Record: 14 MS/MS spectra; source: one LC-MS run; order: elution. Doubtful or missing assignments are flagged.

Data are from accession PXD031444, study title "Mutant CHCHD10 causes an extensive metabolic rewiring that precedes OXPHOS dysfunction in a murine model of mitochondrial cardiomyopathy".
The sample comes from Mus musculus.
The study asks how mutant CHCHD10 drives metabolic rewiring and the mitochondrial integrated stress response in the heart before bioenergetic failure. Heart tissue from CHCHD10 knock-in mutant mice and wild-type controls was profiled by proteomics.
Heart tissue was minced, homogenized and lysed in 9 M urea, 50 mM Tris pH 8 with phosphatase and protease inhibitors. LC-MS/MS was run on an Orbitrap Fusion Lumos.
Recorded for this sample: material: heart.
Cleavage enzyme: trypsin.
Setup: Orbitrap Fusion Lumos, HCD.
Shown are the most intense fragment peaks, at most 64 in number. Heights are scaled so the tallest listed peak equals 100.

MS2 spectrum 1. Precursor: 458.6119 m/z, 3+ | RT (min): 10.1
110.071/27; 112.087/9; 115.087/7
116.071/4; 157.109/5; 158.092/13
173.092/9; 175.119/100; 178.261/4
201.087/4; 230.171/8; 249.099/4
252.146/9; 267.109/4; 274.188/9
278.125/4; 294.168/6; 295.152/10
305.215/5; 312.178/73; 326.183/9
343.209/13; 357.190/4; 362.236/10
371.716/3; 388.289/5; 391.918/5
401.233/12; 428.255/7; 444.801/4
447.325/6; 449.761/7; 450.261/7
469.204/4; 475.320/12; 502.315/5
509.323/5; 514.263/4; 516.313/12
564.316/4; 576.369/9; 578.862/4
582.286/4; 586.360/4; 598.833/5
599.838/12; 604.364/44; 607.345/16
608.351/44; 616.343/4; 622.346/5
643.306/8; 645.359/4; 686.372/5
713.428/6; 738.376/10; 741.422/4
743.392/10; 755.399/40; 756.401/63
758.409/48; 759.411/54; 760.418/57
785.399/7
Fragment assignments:
112.087: immonium R-NH3
157.109: y1-H2O
158.092: y1-NH3
173.092: a2
175.119: y1
201.087: b2
305.215: tag ion
326.183: y3-NH3
343.209: y3
357.190: b3
391.918: y7+++
444.801: y5++
469.204: b4-NH3
509.323: y6++
516.313: b6++
578.862: y7-NH3++
582.286: b5-NH3
What it could be:
1. AERELK[TMTpro]PAR	confident, 99%
Error: +2.0 ppm
Matched intensity: 23%
Protein match: ATP synthase F(1) complex subunit gamma, mitochondrial (Atp5f1c, Q91VR2)
Species: Mus musculus
Precursor neutral mass: 1372.814 Da

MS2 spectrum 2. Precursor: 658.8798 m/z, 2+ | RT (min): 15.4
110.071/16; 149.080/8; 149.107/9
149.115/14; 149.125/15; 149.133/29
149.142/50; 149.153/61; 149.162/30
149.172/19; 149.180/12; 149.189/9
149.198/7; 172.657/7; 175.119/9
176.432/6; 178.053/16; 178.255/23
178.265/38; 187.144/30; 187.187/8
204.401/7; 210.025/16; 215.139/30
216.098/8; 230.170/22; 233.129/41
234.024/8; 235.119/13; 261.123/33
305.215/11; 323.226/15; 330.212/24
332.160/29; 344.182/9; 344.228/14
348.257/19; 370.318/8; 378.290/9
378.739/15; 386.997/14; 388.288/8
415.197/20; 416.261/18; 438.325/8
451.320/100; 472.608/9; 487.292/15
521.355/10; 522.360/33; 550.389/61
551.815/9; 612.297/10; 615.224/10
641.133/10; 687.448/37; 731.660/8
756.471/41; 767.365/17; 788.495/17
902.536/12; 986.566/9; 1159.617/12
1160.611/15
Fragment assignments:
110.071: immonium H
187.144: a2
215.139: b2
305.215: tag ion
344.182: b3
451.320: y1
487.292: y6++
550.389: y2
551.815: y7++
612.297: b6-H2O
687.448: y3
767.365: b7
788.495: y4
902.536: y5
What it could be:
1. TLEANTHVK[TMTpro]	confident, 99%
Error: +2.3 ppm
Matched intensity: 30%
Protein match: Tropomodulin-3 (Tmod3, Q9JHJ0)
Species: Mus musculus
Precursor neutral mass: 1315.745 Da

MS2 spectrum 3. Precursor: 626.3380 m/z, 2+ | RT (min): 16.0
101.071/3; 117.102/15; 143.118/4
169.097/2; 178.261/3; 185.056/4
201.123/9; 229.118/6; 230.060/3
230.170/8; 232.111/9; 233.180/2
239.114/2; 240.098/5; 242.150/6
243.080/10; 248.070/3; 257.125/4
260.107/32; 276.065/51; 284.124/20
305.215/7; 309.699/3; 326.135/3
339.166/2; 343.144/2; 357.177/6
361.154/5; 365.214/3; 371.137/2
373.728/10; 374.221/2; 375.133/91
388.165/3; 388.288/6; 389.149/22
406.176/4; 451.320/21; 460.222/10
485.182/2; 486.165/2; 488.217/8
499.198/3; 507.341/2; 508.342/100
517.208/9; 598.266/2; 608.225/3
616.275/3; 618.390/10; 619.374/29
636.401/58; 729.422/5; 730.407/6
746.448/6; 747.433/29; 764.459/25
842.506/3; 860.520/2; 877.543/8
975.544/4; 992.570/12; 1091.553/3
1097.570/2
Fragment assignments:
101.071: immonium Q
201.123: internal DL-CO
229.118: internal DL
232.111: a2
242.150: internal LQ
248.070: internal C[Carbamidomethyl]D-CO
257.125: internal QQ
260.107: b2
276.065: internal C[Carbamidomethyl]D
305.215: tag ion
357.177: internal DLQ
374.221: y4-NH3++
375.133: b3
389.149: internal C[Carbamidomethyl]DL
451.320: y1
460.222: a4
488.217: b4
508.342: y2
517.208: internal C[Carbamidomethyl]DLQ
598.266: b5-H2O
616.275: b5
618.390: y3-H2O
619.374: y3-NH3
636.401: y3
746.448: y4-H2O
747.433: y4-NH3
764.459: y4
860.520: y5-NH3
877.543: y5
975.544: y6-NH3
992.570: y6
What it could be:
1. VC[Carbamidomethyl]DLQQGK[TMTpro]	confident, 99%
Error: +0.1 ppm
Matched intensity: 79%
Protein match: Myomesin 2 (Myom2, Q14BI5)
Species: Mus musculus
Precursor neutral mass: 1250.661 Da

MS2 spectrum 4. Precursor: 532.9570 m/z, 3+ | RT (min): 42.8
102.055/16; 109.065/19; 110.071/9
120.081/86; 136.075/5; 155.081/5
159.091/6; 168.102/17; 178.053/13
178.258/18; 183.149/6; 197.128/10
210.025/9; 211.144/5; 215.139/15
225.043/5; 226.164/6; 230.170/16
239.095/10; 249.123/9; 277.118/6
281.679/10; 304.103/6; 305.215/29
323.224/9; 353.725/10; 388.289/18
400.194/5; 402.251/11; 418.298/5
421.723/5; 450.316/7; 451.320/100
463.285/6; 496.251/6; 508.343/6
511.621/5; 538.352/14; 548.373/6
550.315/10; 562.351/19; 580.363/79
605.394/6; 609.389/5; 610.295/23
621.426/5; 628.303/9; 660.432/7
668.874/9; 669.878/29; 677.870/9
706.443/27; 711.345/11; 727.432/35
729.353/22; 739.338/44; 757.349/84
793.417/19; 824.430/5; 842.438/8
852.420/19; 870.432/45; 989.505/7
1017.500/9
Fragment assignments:
102.055: a1
120.081: immonium F
215.139: a2
226.164: y1++
249.123: b4-NH3++
277.118: internal FE
281.679: y2-H2O++
305.215: tag ion
400.194: internal RNE
451.320: y1
496.251: b4-H2O
562.351: y2-H2O
580.363: y2
610.295: b5-H2O
628.303: b5
677.870: y8++
727.432: y3
729.353: a6
739.338: b6-H2O
757.349: b6
842.438: a7
852.420: b7-H2O
870.432: b7
989.505: a8
1017.500: b8
What it could be:
1. ELDRNELFEK[TMTpro]	confident, 99%
Error: +0.7 ppm
Matched intensity: 64%
Precursor neutral mass: 1595.849 Da

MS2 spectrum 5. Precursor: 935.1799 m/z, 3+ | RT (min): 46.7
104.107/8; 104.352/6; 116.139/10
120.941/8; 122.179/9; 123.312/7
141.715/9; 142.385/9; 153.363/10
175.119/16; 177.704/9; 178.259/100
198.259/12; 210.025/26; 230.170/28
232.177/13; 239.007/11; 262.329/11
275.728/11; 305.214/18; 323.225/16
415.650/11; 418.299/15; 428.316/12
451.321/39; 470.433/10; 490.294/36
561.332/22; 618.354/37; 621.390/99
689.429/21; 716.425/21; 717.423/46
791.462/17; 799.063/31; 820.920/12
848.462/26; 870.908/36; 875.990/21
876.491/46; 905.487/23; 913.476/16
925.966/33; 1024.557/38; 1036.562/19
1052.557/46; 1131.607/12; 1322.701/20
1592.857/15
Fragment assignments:
305.214: tag ion
451.321: y1
490.294: b2
561.332: b3
618.354: b4
621.390: y3
689.429: a5
716.425: internal P[Oxidation]GP[Oxidation]K[TMTpro]
717.423: b5
791.462: y10++
848.462: b6
876.491: y12++
905.487: b7
1024.557: a8
1036.562: y8
1052.557: b8
What it could be:
1. [TMTpro]-GQAGVMGFP[Oxidation]GP[Oxidation]K[TMTpro]GTAGEP[Oxidation]GK[TMTpro]	likely, 75%
Precursor neutral mass: 2802.518 Da

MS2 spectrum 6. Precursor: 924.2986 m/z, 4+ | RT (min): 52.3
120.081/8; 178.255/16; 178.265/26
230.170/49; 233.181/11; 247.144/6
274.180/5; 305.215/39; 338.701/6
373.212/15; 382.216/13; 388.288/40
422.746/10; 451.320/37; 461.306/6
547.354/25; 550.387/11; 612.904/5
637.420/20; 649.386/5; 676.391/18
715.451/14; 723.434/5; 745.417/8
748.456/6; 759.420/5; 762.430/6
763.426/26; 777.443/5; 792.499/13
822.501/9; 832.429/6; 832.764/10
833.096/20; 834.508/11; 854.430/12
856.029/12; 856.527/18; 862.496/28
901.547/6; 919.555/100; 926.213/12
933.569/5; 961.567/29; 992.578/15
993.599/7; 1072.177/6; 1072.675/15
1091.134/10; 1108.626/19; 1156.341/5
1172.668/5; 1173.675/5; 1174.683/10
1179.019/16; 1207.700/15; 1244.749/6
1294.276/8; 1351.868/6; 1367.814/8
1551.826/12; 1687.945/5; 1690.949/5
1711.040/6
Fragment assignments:
120.081: immonium F
247.144: internal VF
274.180: b2++
305.215: tag ion
338.701: b3++
373.212: b4-H2O++
382.216: b4++
422.746: b5-H2O++
451.320: y1
547.354: b2
550.387: y2
637.420: y3
649.386: internal K[TMTpro]ES
676.391: b3
745.417: b4-H2O
748.456: y4-NH3
763.426: b4
777.443: internal QTDK[TMTpro]
792.499: internal K[TMTpro]PVY
822.501: y5
856.029: y10++
856.527: y10++ M+1
862.496: b5
901.547: y6-H2O
919.555: y6
933.569: a6
961.567: b6
992.578: b12++
1072.177: y11++
1108.626: b7
1207.700: b8
1351.868: y7
1551.826: b11
1711.040: y10
What it could be:
1. NK[TMTpro]ESVVFVQTDK[TMTpro]PVYK[TMTpro]PGQSVK[TMTpro]	confident, 99%
Error: +1.1 ppm
Matched intensity: 61%
Precursor neutral mass: 3693.165 Da

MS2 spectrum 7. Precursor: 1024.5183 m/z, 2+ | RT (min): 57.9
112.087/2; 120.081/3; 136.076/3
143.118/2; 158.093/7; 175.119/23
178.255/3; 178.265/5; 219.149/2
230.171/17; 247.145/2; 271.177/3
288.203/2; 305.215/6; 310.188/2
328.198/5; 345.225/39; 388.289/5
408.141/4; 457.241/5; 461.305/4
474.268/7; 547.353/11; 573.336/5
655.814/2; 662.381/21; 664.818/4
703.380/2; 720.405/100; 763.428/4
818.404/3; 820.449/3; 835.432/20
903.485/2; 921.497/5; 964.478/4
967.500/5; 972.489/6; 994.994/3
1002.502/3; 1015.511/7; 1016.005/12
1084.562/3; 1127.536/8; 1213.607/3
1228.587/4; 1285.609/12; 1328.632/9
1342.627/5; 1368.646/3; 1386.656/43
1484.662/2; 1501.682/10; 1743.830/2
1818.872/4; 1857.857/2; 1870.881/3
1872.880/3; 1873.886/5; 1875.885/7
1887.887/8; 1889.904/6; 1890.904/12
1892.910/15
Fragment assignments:
112.087: immonium R-NH3
120.081: immonium F
136.076: immonium Y
158.093: y1-NH3
175.119: y1
219.149: internal FV-CO
247.145: internal FV
271.177: y2-NH3
288.203: y2
305.215: tag ion
328.198: y3-NH3
345.225: y3
408.141: internal YED
457.241: y4-NH3
474.268: y4
547.353: b2
573.336: y5
655.814: b9-H2O++
662.381: b3
664.818: b9++
703.380: y6-NH3
720.405: y6
763.428: b4
818.404: y7-NH3
820.449: b5
835.432: y7
903.485: b6-H2O
921.497: b6
964.478: y8
967.500: y14++
1015.511: p-H2O++
1016.005: p-NH3++
1084.562: b7
1127.536: y9
1213.607: b8
1228.587: y10
1285.609: y11
1328.632: b9
1368.646: y12-H2O
1386.656: y12
1484.662: y13-NH3
1501.682: y13
What it could be:
1. NK[TMTpro]DTGTYEDFVEGLR	confident, 99%
Error: +1.8 ppm
Matched intensity: 78%
Protein match: Myosin light chain 3 (Myl3, P09542)
Species: Mus musculus
Precursor neutral mass: 2047.022 Da

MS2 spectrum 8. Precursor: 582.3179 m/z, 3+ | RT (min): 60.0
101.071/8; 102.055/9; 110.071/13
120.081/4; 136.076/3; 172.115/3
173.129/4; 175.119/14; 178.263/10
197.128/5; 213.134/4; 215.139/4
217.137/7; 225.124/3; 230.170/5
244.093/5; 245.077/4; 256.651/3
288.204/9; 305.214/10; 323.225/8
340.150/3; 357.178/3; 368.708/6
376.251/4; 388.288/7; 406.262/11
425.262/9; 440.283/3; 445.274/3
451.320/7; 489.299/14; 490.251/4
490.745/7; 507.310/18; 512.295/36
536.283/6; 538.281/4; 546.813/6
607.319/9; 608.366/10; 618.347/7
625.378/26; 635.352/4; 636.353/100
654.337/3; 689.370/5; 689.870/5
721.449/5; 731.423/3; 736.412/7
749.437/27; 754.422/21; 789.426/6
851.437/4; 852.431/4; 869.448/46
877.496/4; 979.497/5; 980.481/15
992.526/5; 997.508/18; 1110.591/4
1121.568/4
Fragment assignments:
101.071: immonium Q
102.055: immonium E
110.071: immonium H
175.119: y1
213.134: y3++
256.651: y4++
288.204: y2
305.214: tag ion
368.708: y6-H2O++
425.262: y3
512.295: y4
625.378: y5
736.412: y6-H2O
754.422: y6
What it could be:
1. [TMTpro]-QTNGREELSHLR with an M+1 precursor	likely, 75%
2. [TMTpro]-QTN[Deamidated]GREELSHLR	unlikely, 20%
A deamidated peptide is hard to tell from a heavier isotope of the unmodified one.
Protein match: Coiled-coil domain-containing protein 141 (Ccdc141, E9Q8Q6)
Species: Mus musculus
Precursor neutral mass: 1743.932 Da (M+1 peak)

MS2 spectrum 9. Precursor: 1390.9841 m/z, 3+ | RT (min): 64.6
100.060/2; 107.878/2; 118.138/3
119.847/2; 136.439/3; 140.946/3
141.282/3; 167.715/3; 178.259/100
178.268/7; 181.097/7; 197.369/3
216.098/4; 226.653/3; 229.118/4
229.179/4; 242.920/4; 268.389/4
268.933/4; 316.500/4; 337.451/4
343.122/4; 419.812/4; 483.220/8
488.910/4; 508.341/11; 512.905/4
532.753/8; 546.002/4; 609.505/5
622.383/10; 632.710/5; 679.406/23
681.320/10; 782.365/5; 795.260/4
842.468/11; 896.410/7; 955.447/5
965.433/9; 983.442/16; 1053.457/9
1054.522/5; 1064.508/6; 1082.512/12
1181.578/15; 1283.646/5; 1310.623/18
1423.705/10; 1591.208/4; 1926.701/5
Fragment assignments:
216.098: internal SQ
229.118: internal VE
508.341: y2
622.383: y3
679.406: y4
681.320: b3
782.365: b4
842.468: y5
896.410: b6
955.447: a7
965.433: b7-H2O
983.442: b7
1053.457: y17++
1054.522: a8
1064.508: b8-H2O
1082.512: b8
1181.578: b9
1310.623: b10
1423.705: b11
What it could be:
1. [TMTpro]-C[Carbamidomethyl]SETGGSVVELPTVSQEPSGPSDSETDC[Carbamidomethyl]MYGNGK[TMTpro] with an M+1 precursor	probable, 90%
Matched intensity: 45%
Protein match: Plasminogen (Plg, P20918)
Species: Mus musculus
Precursor neutral mass: 4169.930 Da (M+1 peak)

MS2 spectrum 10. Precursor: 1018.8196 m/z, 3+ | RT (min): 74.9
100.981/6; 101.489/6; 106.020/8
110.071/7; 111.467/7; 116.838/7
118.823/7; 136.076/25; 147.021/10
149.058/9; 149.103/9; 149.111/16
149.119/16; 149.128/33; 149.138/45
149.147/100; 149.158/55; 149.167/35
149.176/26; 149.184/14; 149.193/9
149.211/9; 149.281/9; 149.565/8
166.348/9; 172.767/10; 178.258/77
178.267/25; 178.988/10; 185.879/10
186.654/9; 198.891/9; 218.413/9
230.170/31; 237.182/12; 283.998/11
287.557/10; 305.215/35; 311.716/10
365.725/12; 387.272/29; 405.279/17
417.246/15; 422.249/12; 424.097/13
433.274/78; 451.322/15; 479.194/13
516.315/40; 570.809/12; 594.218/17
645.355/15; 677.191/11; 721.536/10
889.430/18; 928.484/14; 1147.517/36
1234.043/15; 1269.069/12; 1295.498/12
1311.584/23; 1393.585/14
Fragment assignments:
305.215: tag ion
387.272: y3
405.279: a1
433.274: b1
516.315: y4
645.355: b3
889.430: y7
1147.517: y9
1393.585: y11
What it could be:
1. [TMTpro]-QPDK[TMTpro]EFC[Carbamidomethyl]FMDEEEEDEIRV with an M+1 precursor	probable, 90%
Matched intensity: 23%
Protein match: Cdc42 effector protein 4 (Cdc42ep4, Q9JM96)
Species: Mus musculus
Precursor neutral mass: 3053.437 Da (M+1 peak)

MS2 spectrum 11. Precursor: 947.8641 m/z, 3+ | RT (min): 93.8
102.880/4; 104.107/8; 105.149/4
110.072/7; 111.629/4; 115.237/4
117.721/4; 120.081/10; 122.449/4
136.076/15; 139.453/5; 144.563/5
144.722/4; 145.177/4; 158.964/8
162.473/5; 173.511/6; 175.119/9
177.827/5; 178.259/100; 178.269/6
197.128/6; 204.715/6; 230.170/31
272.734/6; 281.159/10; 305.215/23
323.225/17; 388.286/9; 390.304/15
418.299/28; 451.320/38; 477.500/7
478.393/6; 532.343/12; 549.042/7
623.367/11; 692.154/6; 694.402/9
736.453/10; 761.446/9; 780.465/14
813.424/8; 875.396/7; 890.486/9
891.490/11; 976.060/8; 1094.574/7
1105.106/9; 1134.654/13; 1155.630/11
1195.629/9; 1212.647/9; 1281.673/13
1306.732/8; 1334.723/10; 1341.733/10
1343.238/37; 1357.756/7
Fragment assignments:
136.076: immonium Y
305.215: tag ion
390.304: a1
418.299: b1
451.320: y1
532.343: b2
623.367: y3
694.402: y4
761.446: b4
780.465: y12++
890.486: b5
891.490: b5 M+1
976.060: y15++
1134.654: y8
1195.629: b19++
1281.673: b8
What it could be:
1. [TMTpro]-INTQEYLDVLGRPMVLAGDK[TMTpro] with an M+1 precursor	probable, 85%
Matched intensity: 35%
Protein match: Voltage-dependent calcium channel subunit alpha-2/delta-1 (Cacna2d1, O08532)
Species: Mus musculus
Precursor neutral mass: 2840.570 Da (M+1 peak)

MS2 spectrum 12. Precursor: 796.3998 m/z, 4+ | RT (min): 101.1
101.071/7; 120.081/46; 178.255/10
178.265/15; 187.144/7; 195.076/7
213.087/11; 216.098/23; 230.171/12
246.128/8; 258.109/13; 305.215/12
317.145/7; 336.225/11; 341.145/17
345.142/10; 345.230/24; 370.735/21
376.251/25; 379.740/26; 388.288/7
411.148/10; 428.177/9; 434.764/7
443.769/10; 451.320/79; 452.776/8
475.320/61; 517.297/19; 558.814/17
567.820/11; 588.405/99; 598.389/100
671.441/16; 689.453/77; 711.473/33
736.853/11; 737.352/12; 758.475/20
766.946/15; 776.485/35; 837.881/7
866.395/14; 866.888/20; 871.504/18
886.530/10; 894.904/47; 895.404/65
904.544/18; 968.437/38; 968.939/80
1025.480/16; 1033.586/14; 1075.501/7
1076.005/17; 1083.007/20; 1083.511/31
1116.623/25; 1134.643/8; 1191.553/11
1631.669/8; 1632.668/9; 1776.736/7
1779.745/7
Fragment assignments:
101.071: immonium Q
120.081: immonium F
216.098: internal SQ
258.109: internal QE
305.215: tag ion
317.145: internal TSQ
345.142: internal SQE
376.251: b1
451.320: y1
475.320: b2
588.405: b3
598.389: y2
671.441: b4-H2O
689.453: b4
711.473: y3
758.475: b5-H2O
776.485: b5
837.881: y11++
866.395: y12++
871.504: y4
886.530: b6-H2O
894.904: y13++
895.404: y13++ M+1
904.544: b6
968.437: y14++
968.939: y14++ M+1
1033.586: b7
1075.501: y16++
1076.005: y16++ M+1
1116.623: b8-H2O
1134.643: b8
What it could be:
1. [TMTpro]-AVLTSQETLFGGSDC[Carbamidomethyl]TGNFC[Carbamidomethyl]LFK[TMTpro] with a sodium ion in place of a proton (+21.982 Da); the site is not settled	probable, 90%
Protein match: Serotransferrin (Tf, Q921I1)
Species: Mus musculus
Precursor neutral mass: 3181.570 Da

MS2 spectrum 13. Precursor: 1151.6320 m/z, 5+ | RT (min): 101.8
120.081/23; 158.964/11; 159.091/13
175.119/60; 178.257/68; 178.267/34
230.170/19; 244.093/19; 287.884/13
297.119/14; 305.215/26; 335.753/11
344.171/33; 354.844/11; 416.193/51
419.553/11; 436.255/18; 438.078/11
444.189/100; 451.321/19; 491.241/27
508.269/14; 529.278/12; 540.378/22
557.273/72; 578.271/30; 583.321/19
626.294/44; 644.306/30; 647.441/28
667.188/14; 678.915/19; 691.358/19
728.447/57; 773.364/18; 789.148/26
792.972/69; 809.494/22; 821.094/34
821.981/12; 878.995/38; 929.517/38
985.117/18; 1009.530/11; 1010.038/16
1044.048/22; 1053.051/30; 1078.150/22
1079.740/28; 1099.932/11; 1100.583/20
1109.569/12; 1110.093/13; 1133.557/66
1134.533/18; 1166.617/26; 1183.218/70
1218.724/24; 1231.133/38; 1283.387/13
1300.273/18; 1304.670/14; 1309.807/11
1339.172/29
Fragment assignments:
120.081: immonium F
244.093: internal NE
305.215: tag ion
436.255: b1
451.321: y1
540.378: y4++
583.321: b2
647.441: y3
678.915: b6++
728.447: b7++
789.148: y13+++
792.972: b8++
809.494: b4
878.995: b10++
929.517: b11++
985.117: y9++
1009.530: b12++
1010.038: b12++ M+1
1044.048: b13-H2O++
1053.051: b13++
1078.150: y11++
1079.740: y4
1100.583: b14-H2O++
1166.617: b15++
1183.218: y13++
1218.724: y14++
1231.133: b16++
1300.273: y15++
1304.670: b17++
1309.807: y6
1339.172: b18-H2O++
What it could be:
1. [TMTpro]-MFILDK[TMTpro]VEGDTC[Carbamidomethyl]SLNEFSITGSTYAPIGEVQK[TMTpro]DDK[TMTpro]PVK[TMTpro] with an M+1 precursor	confident, 99%
Matched intensity: 48%
Protein match: Sarcoplasmic/endoplasmic reticulum calcium ATPase 2 (Atp2a2, O55143)
Species: Mus musculus
Precursor neutral mass: 5753.124 Da (M+1 peak)

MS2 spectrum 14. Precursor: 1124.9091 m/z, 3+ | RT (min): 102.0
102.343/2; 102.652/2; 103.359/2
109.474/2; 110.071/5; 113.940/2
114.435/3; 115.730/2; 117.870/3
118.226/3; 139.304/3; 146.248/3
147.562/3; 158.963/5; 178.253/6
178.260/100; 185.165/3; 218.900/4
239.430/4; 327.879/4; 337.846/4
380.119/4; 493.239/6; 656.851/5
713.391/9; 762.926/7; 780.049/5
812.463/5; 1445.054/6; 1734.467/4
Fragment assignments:
110.071: immonium H
493.239: b5++
656.851: b8++
713.391: b9++
762.926: b10++
812.463: b11++
What it could be:
1. [TMTpro]-MYRDDITIIVVQFNSHVVGAYQNQEQ with an M+1 precursor	possible, 55%
Precursor neutral mass: 3371.705 Da (M+1 peak)